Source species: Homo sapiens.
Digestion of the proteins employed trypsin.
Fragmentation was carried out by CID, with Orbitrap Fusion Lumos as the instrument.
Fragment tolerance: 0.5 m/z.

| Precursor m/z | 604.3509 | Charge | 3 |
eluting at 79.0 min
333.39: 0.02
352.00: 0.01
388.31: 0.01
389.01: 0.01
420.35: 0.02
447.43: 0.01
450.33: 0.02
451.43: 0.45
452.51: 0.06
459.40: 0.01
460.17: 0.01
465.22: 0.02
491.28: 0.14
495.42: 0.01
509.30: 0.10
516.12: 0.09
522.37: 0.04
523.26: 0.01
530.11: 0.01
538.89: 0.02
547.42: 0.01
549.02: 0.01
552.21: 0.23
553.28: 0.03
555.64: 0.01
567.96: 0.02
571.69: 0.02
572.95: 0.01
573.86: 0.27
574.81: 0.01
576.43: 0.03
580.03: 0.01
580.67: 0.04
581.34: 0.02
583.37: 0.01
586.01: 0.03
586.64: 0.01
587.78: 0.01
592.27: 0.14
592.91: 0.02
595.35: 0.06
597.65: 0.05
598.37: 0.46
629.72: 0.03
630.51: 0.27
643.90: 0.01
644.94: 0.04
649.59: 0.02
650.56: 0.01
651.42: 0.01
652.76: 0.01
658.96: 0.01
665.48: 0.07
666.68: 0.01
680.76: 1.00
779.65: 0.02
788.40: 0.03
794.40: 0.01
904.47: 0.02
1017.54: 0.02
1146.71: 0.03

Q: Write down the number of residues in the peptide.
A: Residue count: 10.

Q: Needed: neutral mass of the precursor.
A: Applying (m/z − 1.00728) × 3 yields 1810.031 Da.

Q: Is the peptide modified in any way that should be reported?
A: Yes; a TMTpro tag on the N-terminus and a TMTpro tag on K10.

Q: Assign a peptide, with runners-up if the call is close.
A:
1. [TMTpro]-NLENELELTK[TMTpro]	99%

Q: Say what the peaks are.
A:
y1	451.43
y2	552.21
y3	665.48
b6++	509.30
b7	1146.71
b7++	573.86
b8++	630.51
b9++	680.76
p-H2O+++	598.37
y1 isotope	452.51
y2 isotope	553.28
y3 isotope	666.68

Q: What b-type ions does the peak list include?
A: b6, b7, b8 and b9.

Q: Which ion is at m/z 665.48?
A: The peak at m/z 665.48 is assigned to y3, which represents the last 3 residues (LTK), charge 1+.

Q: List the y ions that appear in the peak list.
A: y1, y2 and y3.